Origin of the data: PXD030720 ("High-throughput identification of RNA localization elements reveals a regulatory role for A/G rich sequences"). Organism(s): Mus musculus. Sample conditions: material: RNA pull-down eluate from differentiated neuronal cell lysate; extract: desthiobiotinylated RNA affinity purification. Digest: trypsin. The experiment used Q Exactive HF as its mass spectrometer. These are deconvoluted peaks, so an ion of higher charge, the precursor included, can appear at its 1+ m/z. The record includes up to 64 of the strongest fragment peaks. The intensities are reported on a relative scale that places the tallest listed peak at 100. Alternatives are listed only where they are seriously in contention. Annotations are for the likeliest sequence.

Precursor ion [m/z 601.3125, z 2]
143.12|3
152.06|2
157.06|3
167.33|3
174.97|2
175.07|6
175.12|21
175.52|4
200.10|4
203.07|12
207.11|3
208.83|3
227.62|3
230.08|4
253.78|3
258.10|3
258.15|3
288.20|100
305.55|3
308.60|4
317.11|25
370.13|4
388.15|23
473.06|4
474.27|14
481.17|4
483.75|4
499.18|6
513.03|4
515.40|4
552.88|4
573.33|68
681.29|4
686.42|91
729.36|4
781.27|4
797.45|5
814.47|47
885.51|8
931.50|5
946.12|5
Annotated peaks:
* 175.12 = y1 +R
* 288.20 = y2 +I
* 474.27 = y4 +AD
* 573.33 = y5 +V
* 686.42 = y6 +I
* 814.47 = y7 +Q
* 885.51 = y8 +A
* 203.07 = b2 +SD
* 317.11 = b3 +N
* 388.15 = b4 +A
* 797.45 = y7-NH3
* 370.13 = b4-H2O
* 499.18 = b5-NH3
* 175.07 = a2
* 200.10 = internal AQ
* 230.08 = internal DN
Ranked matches:
* SDNAQIVADIR | secure, 99%
Modifications: none | Share of listed intensity explained: 83% | Bond coverage: 8 of 10 | Precursor neutral mass: 1200.610 Da | Order taken from the database: S1-D2, A8-D9